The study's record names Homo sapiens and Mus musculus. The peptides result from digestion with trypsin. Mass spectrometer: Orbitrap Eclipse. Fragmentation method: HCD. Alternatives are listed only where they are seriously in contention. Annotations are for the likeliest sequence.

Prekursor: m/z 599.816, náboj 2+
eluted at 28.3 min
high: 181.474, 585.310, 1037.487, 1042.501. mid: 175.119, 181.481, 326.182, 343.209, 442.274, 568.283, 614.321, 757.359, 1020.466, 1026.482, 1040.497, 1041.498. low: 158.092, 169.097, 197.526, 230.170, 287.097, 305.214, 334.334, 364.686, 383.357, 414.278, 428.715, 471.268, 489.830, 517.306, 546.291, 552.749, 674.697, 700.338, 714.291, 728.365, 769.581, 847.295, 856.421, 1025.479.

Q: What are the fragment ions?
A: y1-NH3 (158.092) | internal PA (169.097) | y1 (175.119) | internal GN[+0.9840]N (287.097) | tag ion (305.214) | y3-NH3 (326.182) | y3 (343.209) | b4++ (364.686) | a1 (414.278) | b5++ (428.715) | b1 (442.274) | y4 (471.268) | y5-NH3 (568.283) | y5 (585.310) | b3 (614.321) | y6 (700.338) | b4 (728.365) | y7 (757.359) | b5 (856.421)

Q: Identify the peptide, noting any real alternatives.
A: [+304.2071]-HGN[+0.9840]NQPAR (confidence 99%)

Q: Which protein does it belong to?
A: Abl interactor 1 (ABI1, Q8IZP0, Homo sapiens), residues 160 to 167 (shared; other genes: 2).

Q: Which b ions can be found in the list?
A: b1, b3, b4 and b5.

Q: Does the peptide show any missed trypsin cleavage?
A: No missed sites.

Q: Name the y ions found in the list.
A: y1, y3, y4, y5, y6 and y7.